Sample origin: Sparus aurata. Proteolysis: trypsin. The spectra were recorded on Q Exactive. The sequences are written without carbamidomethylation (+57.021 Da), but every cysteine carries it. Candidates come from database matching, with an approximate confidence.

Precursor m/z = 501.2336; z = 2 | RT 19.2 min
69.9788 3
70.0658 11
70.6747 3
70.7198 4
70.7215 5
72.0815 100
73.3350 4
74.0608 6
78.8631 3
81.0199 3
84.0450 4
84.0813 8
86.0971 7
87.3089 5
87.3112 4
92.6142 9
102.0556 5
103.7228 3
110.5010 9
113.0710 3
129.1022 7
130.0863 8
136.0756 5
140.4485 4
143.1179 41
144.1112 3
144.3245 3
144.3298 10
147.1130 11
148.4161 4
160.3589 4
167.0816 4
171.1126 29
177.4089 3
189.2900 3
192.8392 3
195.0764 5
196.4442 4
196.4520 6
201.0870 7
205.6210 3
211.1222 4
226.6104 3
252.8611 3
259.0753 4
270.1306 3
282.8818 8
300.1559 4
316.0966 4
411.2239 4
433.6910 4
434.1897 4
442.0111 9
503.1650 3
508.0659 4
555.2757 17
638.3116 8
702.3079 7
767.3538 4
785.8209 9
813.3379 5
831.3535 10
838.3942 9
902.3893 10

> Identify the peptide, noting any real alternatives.
VAEM(ox)GSTYK
Posterior probability: 99%

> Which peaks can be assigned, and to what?
imm(V)	72.0815
imm(T)	74.0608
imm(E-18)	84.0450
imm(K-17)	84.0813
imm(E)	102.0556
y1-18	129.1022
y1-17	130.0863
imm(Y)	136.0756
a2	143.1179
y1	147.1130
b2	171.1126
int. AE	201.0870
b3	300.1559
y3	411.2239
y5	555.2757
y6-64	638.3116
y6	702.3079
y7-64	767.3538
y7-18	813.3379
y7	831.3535
y8-64	838.3942
y8	902.3893

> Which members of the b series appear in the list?
b2 and b3.